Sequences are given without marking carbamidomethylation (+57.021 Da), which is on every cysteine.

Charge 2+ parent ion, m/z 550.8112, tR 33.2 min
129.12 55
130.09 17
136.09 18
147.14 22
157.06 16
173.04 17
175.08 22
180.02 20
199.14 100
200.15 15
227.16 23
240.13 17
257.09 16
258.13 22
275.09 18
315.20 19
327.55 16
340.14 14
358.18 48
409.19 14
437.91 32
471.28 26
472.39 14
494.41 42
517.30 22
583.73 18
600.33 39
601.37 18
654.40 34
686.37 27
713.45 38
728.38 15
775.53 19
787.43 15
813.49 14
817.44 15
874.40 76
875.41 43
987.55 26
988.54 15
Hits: {"IIGYHLEQK": 0.99}
Formula: C51H81N13O14 | Matched intensity: 56% | Backbone bonds with an ion: 7 of 8 | Source protein: Titin (TTN, Q8WZ42) | Protein positions: 25463-25471 | Organism: Homo sapiens | Precursor neutral mass: 1099.608 Da
Peak assignments: y1 (147.14); y2 (275.09); y4 (517.30); y5 (654.40); y6 (817.44); y6²⁺ (409.19); y7 (874.40); y7²⁺ (437.91); y8 (987.55); y8²⁺ (494.41); b2 (227.16); y1-H2O (129.12); y2-H2O (257.09); y2-NH3 (258.13); a2 (199.14); immonium Y (136.09); y7 isotope (875.41); y8 isotope (988.54)

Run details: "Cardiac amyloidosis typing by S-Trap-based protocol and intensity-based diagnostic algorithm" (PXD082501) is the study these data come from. The analysed material came from Homo sapiens. Cleavage enzyme: trypsin. Measured on Orbitrap Fusion (HCD). Fragment masses are of low resolution, good to about 0.5 m/z.